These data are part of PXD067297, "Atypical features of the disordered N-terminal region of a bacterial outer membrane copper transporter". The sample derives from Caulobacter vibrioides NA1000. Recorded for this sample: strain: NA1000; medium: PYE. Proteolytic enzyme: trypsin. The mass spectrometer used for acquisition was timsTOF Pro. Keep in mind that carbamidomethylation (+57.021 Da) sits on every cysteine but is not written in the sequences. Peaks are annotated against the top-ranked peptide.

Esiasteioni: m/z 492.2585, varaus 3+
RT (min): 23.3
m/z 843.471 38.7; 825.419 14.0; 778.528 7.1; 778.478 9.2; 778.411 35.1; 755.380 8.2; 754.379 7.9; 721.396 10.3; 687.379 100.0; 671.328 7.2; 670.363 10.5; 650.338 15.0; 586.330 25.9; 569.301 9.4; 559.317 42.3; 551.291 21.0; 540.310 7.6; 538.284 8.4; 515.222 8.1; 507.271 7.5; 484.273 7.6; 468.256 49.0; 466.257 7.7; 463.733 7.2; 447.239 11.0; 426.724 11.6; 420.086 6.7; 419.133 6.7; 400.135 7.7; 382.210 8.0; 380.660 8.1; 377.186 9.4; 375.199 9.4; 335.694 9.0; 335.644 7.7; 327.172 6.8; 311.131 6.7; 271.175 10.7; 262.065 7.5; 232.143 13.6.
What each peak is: y6 at 650.338, y7 +A at 721.396, y8 +G at 778.411, b4 at 468.256, b5 +T at 569.301, b7 +QG at 754.379, b8 +A at 825.419, b5-H2O at 551.291
Suggested sequence: RPVDTQGAADFAVK, strong, 90%
Modifications: none | Elemental formula: C64H103N19O21 | Theoretical neutral mass: 1473.7576 Da | Precursor mass error: -2.7 ppm | Cleavages seen: 5 of 13 | Protein: TetR-family transcriptional regulator (CCNA_00811, A0A0H3C7V1) | Position in protein: 186-199 | Organism: Caulobacter vibrioides | Residues whose order the peaks leave open: R1-D4, A9-K14